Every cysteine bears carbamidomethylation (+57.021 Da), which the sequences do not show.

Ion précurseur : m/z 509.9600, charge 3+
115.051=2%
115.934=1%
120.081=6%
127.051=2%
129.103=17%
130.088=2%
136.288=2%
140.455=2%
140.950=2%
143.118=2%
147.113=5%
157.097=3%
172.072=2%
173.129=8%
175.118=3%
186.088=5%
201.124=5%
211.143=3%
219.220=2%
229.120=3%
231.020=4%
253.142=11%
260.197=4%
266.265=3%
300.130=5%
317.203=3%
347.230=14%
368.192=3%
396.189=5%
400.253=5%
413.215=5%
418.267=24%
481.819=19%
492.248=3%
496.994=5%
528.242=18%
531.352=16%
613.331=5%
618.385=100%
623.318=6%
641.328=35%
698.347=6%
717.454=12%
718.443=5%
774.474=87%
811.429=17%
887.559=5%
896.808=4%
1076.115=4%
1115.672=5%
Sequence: GGGQLDLLGVSLASLK
Confidence: probable
Competing matches: -
Mods: none | Theoretical neutral mass: 1526.8668 Da | Precursor mass error: -5.6 ppm | Protein match: Chromosome transmission fidelity protein 18 homolog (CHTF18, Q8WVB6) | Neutral mass: 1526.858 Da | Order not shown by the fragments: none
Fragment annotation:
115.051 → b2
129.103 → y1-18
130.088 → y1-17
147.113 → y1
157.097 → int. GV
172.072 → b3
186.088 → int. GQ
201.124 → y4-17^2
229.120 → int. LD
260.197 → y2
300.130 → b4
347.230 → y3
396.189 → b5-17
400.253 → y4-18
413.215 → b5
418.267 → y4
528.242 → b6
531.352 → y5
613.331 → a7
618.385 → y6
623.318 → b7-18
641.328 → b7
717.454 → y7
774.474 → y8
811.429 → b9
887.559 → y9
1115.672 → y11

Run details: organism=Homo sapiens. The protease here was trypsin. Method used for fragmentation: HCD.